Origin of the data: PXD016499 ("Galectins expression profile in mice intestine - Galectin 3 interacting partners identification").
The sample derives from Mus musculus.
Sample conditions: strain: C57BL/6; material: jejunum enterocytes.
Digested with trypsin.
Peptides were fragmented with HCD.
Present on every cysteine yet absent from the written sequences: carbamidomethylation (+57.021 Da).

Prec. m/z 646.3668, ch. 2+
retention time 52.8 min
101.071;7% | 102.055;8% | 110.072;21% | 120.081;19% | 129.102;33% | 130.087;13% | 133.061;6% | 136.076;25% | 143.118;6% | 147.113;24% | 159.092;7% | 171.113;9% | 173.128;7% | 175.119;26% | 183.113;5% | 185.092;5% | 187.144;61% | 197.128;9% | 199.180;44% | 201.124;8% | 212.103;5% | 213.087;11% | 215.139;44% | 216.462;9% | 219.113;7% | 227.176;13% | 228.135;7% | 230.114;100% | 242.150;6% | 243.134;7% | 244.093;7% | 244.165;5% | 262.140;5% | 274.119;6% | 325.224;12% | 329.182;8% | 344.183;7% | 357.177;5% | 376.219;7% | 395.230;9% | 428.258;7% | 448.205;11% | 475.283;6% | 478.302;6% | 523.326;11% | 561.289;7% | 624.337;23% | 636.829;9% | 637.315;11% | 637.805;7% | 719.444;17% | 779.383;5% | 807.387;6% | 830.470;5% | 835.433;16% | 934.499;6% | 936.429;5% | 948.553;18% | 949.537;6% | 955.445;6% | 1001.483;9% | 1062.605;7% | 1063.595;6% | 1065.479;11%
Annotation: 133.061 is y1, 230.114 is y2, 329.182 is y3, 624.337 is y6, 948.553 is y9, 215.139 is b2, 344.183 is b3, 212.103 is y2-H2O, 213.087 is y2-NH3, 197.128 is b2-H2O, 187.144 is a2, 325.224 is internal PVK, 395.230 is internal PPTV, 102.055 is imm E
First choice: TLEPVKPPTVPN, 99%
Chemical formula: C59H98N14O18 | Mass error: +0.5 ppm | Bond coverage: 6 of 11 | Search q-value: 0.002 | Termini: one end was not made by the enzyme | Residues the ladder does not order: T1-L2, P4-K6, P7-T9